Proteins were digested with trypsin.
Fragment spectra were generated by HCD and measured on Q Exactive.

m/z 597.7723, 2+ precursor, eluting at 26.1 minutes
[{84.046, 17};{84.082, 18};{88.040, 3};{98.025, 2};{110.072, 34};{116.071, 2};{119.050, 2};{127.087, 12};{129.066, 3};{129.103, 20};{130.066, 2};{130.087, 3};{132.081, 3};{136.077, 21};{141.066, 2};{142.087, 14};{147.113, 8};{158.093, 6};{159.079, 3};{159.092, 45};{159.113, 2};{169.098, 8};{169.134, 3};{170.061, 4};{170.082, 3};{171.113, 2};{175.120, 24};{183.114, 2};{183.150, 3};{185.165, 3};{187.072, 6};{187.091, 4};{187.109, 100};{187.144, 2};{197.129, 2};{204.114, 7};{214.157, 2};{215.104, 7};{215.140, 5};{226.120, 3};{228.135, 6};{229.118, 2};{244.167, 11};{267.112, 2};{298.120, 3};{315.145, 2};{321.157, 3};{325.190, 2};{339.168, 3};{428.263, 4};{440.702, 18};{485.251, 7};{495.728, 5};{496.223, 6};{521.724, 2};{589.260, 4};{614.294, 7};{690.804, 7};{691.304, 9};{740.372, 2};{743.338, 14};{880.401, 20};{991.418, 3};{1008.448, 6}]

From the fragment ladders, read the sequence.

Precursor at m/z 597.7723 and 2+, hence neutral mass 1193.530 Da.

With water plus a proton (19.018) as the starting point, the y ladder from the C-terminus reads:
y1 175.120: +156.102 = R
y3 485.251: +310.131 = a mass that would fit F + Y
y4 614.294: +129.043 = E
y5 743.338: +129.044 = E
y6 880.401: +137.063 = H
y7 1008.448: +128.047 = Q
Final y -> MH+: 186.09 = W

Result: WQHEE[gap 310.131]R, incomplete where a mass is shown.

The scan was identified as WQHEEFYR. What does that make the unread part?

310.131 = FY (calculated 310.132)
Total: 1193.525 Da calculated, 1193.530 Da from the precursor.

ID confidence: 0.99
Annotation: y1 175.120, y3 485.251, y4 614.294, y5 743.338, y6 880.401, y6 2+ 440.702, y7 1008.448, b2 315.145, y1-NH3 158.093, y2-NH3 321.157, y7-NH3 991.418, y7-H2O 2+ 495.728, y7-NH3 2+ 496.223, b2-NH3 298.120, prec-NH3 2+ 589.260, HE internal 267.112, imm. E-H2O 84.046, imm. H 110.072, imm. Y 136.077, imm. W 159.092